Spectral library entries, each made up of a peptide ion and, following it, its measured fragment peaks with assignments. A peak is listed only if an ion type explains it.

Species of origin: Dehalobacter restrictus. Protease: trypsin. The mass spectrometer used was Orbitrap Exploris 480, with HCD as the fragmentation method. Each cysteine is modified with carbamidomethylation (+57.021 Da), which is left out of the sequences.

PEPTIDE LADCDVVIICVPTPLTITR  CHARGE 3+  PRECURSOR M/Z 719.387
133.043 17 immonium C(cam)
157.134 4 a2
171.113 8 int(PT-CO)
175.119 4 y1
183.149 3 int(PL-CO)
185.129 3 b2
185.165 3 int(VI-CO)
187.144 2 int(LT-CO)
199.108 7 int(PT)
211.144 2 int(PL)
213.160 3 int(VI)
215.139 2 int(LT)
274.122 4 int(IC)
300.155 2 b3
341.715 2 y6-H2O(2+)
350.721 9 y6(2+)
375.133 4 int(CDV)
387.204 2 int(IIC)
391.093 3 int(DCD)
449.771 3 y8(2+)
462.129 3 int(ADCD)
474.201 3 int(CDVV)
490.160 4 int(DCDV)
490.299 5 y4
575.211 4 b5
603.380 3 y5
646.284 2 a6
656.269 2 b6-H2O
674.280 13 b6
683.410 2 y6-NH3
700.435 28 y6
745.355 2 a7
755.339 3 b7-H2O
773.349 27 b7
801.484 4 y7
880.526 8 y8-H2O
886.434 17 b8
898.535 100 y8
997.604 8 y9
999.508 3 b9
1157.635 8 y10
Confidence: very strong

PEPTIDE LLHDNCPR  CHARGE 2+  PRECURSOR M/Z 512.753
110.071 45 immonium H
112.087 1 immonium R-NH3
175.119 4 y1
199.181 17 a2
223.156 2 int(LH-CO)
227.176 2 b2
251.151 6 int(LH)
253.094 10 int(HD)
255.146 6 y2-NH3
272.172 5 y2
346.224 3 b3-H2O
364.234 6 b3
366.177 1 int(LHD)
367.136 1 int(HDN)
390.664 4 y6-H2O(2+)
391.157 3 y6-NH3(2+)
399.669 100 y6(2+)
415.176 1 y3-NH3
432.202 3 y3
447.208 1 y7-H2O(2+)
456.211 13 y7(2+)
479.262 1 b4
527.167 3 int(HDNC)
529.218 2 y4-NH3
546.245 31 y4
644.246 2 y5-NH3
661.272 60 y5
781.304 2 y6-NH3
798.331 39 y6
911.413 3 y7
Confidence: very strong

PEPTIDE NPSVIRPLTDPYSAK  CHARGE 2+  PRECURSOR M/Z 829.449
129.102 12 y1-H2O
130.086 6 y1-NH3
136.075 2 immonium Y
147.113 16 y1
184.108 3 a2
195.076 2 b2-NH3
200.139 2 y2-H2O
212.103 7 b2
218.150 13 y2
233.129 3 int(PY-CO)
261.124 3 int(PY)
281.125 5 b3-H2O
287.172 2 y3-H2O
299.135 2 b3
305.182 24 y3
330.145 4 int(PYS-H2O)
348.155 6 int(PYS)
380.193 5 b4-H2O
398.203 2 b4
419.192 3 int(PYSA)
427.219 2 int(PLTD)
468.245 4 y4
511.289 1 b5
547.293 6 y5-H2O
565.297 79 y5
595.830 3 b11(2+)
650.361 2 b6-NH3
667.388 9 b6
680.322 2 y6
711.872 2 b13-H2O(2+)
723.902 2 y13(2+)
772.427 7 y14(2+)
820.443 6 parent-H2O(2+)
820.939 10 parent-NH3(2+)
877.526 2 b8
978.573 3 b9
991.509 7 y9
1075.590 3 b10-H2O
1076.575 9 b10-NH3
1093.599 100 b10
1147.609 3 y10
1260.692 4 y11
1325.720 6 a12
1353.715 8 b12
1359.765 2 y12
1412.750 2 a13
1422.739 2 b13-H2O
1440.746 4 b13
1446.795 2 y13
1483.789 3 a14
1511.784 4 b14
Confidence: very strong

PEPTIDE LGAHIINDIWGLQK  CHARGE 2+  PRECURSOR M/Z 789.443
110.071 76 immonium H
129.102 43 y1-H2O
130.086 17 y1-NH3
143.118 40 a2
147.113 28 y1
159.092 26 immonium W
171.113 38 b2
257.161 27 y2-H2O
258.146 36 y2-NH3
275.172 28 y2
351.214 62 a4
379.209 100 b4
388.255 17 y3
445.277 56 y4
464.298 56 a5
492.293 73 b5
605.377 28 b6
631.356 45 y5
668.873 29 y11(2+)
744.441 21 y6
834.447 43 b8
947.531 44 b9
973.510 41 y8
1086.594 91 y9
1190.631 39 b11
1199.679 50 y10
Confidence: very strong

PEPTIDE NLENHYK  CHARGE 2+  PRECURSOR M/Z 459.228
110.071 100 immonium H
129.102 78 y1-H2O
130.086 37 y1-NH3
136.076 78 immonium Y
147.113 89 y1
200.139 85 a2
310.177 21 y2
381.152 25 int(ENH)
447.233 14 y3
544.257 19 y4-NH3
561.278 18 y4
672.310 25 y5-H2O
673.300 15 y5-NH3
690.321 47 y5
Confidence: very strong

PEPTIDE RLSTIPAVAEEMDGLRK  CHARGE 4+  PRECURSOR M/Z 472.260
129.102 33 y1-H2O
130.086 12 y1-NH3
147.113 24 y1
268.166 31 int(PAV)
339.202 11 int(PAVA)
430.277 26 a4
439.229 47 y12(3+)
440.263 24 b4-H2O
458.272 100 b4
468.246 9 int(PAVAE)
524.758 21 y9(2+)
543.361 45 a5
571.357 56 b5
574.292 18 y10(2+)
588.349 31 y5
597.288 12 int(PAVAEE)
609.811 13 y11(2+)
658.336 22 y12(2+)
719.387 18 y6
848.429 18 y7
977.471 22 y8
1048.508 36 y9
1147.579 15 y10
Confidence: very strong